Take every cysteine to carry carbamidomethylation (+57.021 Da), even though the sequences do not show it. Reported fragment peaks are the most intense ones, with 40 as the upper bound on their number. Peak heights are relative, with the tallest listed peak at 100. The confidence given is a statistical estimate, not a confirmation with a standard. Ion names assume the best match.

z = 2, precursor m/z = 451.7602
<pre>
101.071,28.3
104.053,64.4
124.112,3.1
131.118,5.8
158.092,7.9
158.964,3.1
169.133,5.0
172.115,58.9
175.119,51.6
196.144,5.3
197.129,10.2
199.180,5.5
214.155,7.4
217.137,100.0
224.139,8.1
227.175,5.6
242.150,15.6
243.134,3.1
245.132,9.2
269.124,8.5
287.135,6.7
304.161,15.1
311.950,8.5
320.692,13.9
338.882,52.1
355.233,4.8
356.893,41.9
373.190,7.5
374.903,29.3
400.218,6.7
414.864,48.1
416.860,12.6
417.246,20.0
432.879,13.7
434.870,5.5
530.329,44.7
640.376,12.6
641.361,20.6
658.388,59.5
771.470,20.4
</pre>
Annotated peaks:
* 175.12 = y1
* 304.16 = y2
* 417.25 = y3
* 530.33 = y4
* 658.39 = y5
* 771.47 = y6
* 245.13 = b2
* 373.19 = b3
* 158.09 = y1-NH3
* 287.14 = y2-NH3
* 400.22 = y3-NH3
* 640.38 = y5-H2O
* 641.36 = y5-NH3
* 320.69 = y5-H2O^2
* 217.14 = a2
* 199.18 = int. LL-CO
* 214.16 = int. LQ-CO
* 227.18 = int. LL
* 242.15 = int. LQ
* 243.13 = int. LE
* 355.23 = int. LQL
* 101.07 = Q immonium
* 104.05 = M immonium
Peptide matches:
  MLQLLER | confident
Modified residues: none | Molecular formula: C39H71N11O11S | Monoisotopic mass: 901.5055 Da | Explained intensity: 62% | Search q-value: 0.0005 | Organism: Rattus norvegicus | Precursor neutral mass: 901.506 Da

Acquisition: Derived from Rattus norvegicus. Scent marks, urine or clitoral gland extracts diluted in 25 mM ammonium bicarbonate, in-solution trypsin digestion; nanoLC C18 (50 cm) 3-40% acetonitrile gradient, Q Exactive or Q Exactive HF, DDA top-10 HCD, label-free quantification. Protein digestion was performed with trypsin.